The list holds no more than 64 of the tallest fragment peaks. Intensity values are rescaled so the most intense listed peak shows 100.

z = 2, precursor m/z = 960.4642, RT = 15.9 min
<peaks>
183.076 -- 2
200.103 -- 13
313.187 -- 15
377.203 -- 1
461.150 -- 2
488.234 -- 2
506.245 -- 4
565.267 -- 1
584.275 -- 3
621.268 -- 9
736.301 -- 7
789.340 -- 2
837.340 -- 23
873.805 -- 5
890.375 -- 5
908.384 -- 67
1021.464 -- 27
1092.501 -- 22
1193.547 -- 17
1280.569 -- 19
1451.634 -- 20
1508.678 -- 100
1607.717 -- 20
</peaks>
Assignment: AQLVGGNSTAIATDDETEK
Estimated probability: 0.99
Also possible: none
Modified residues: none | Theoretical neutral mass: 1918.9120 Da | Mass error: +1.0 ppm | Intensity explained: 97% | Bonds covered: 14 of 18 | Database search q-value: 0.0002 | Protein: DnaJ homolog subfamily C member 2 (PPAR00522_LOCUS4686, A0A7S0USX6) | Residues whose order the peaks leave open: A1-Q2, G6-N7, T17-K19
Fragment matches:
183.076: b2-NH3+
200.103: b2+
313.187: b3+
377.203: y3+
461.150: internal TDDE
488.234: y4-H2O+
506.245: y4+
621.268: y5+
736.301: y6+
837.340: y7+
890.375: y8-H2O+
908.384: y8+
1021.464: y9+
1092.501: y10+
1193.547: y11+
1280.569: y12+
1451.634: y14+
1508.678: y15+
1607.717: y16+

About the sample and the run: The analysed material came from Polytomella sp. SAG 198.80. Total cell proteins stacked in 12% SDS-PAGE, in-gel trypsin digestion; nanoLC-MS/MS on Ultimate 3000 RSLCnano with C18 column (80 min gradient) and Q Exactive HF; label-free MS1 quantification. Conditions of this sample: strain: SAG 198.80; material: cells; medium: HAP medium with acetate (1 gC/L); time: exponential growth phase. Proteolytic enzyme: trypsin. The peptides were measured on Q Exactive HF.